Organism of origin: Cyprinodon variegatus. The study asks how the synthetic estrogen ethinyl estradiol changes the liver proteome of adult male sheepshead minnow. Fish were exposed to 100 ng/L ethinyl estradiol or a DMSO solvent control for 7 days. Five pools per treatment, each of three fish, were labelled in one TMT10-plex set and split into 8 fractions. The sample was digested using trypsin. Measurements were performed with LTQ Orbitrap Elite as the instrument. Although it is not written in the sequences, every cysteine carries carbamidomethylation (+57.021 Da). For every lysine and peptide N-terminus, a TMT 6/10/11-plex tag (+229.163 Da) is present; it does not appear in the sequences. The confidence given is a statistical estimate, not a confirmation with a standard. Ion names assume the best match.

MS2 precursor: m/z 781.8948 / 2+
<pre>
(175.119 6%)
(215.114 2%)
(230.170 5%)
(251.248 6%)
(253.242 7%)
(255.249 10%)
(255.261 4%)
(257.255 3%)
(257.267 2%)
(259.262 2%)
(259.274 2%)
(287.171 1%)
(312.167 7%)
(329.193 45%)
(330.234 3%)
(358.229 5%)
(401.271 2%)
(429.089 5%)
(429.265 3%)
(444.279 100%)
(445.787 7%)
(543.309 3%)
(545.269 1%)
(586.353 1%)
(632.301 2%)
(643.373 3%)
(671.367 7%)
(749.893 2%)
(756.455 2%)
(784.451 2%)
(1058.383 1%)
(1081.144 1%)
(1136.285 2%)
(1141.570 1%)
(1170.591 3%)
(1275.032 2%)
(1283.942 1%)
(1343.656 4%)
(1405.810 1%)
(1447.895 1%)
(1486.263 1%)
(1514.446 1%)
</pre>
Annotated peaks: 175.119 y1; 215.114 y2-NH3; 230.170 tag ion; 312.167 y3-NH3; 329.193 y3; 330.234 a1; 358.229 b1; 401.271 a2; 429.265 b2; 543.309 b3; 545.269 y5; 632.301 y6; 643.373 a4; 671.367 b4; 749.893 p-CH4SO++; 756.455 a5; 784.451 b5; 1170.591 b9-CH4SO
Top candidate: QANQLM[Oxidation]STDPGR, very strong
Mods: oxidation on M6
Formula: C60[13C]4H108N19[15N]O23S
Calculated monoisotopic mass: 1561.7721 Da
Precursor error: +1.9 ppm
Explained intensity: 39%
Bonds covered: 9 of 11
Organism: Cyprinodon variegatus